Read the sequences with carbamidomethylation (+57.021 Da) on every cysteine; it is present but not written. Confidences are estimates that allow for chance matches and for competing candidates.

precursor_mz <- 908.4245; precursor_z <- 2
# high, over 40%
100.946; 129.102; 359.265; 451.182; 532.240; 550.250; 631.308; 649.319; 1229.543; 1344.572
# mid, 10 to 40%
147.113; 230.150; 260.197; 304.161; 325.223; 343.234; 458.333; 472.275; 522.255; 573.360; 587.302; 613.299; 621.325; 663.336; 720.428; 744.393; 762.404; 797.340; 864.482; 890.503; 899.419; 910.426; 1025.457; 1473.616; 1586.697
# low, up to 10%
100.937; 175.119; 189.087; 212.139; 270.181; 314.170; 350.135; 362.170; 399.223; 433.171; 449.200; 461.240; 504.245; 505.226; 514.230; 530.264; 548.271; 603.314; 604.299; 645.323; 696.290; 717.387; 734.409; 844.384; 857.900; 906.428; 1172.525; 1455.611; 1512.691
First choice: TKLEN(+0.98)GFDLTNYDER
Certainty: firm
Formula: C78H118N20O30; Theoretical neutral mass: 1814.8323 Da; Precursor mass error: +1.2 ppm; Share of listed intensity explained: 31%; Bonds covered: 12 of 14; Order not fixed by the main ion series: N11-D13
Annotated peaks:
1344.57 y11
1229.54 y10
230.15 b2
304.16 y2
1586.70 y13
1473.62 y12
343.23 b3
910.43 y7
587.30 b5
472.28 b4
797.34 y6
899.42 p-H2O 2+
1025.46 y8
325.22 b3-H2O
1512.69 b13
1172.53 y9
175.12 y1
857.90 y14 2+
212.14 b2-H2O
696.29 y5
1455.61 y12-H2O
906.43 b8

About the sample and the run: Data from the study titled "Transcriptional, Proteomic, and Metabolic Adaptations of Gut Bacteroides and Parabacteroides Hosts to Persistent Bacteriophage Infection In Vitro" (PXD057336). Enzyme used for proteolysis: trypsin. The instrument was Orbitrap Exploris 480, and the fragmentation method was HCD.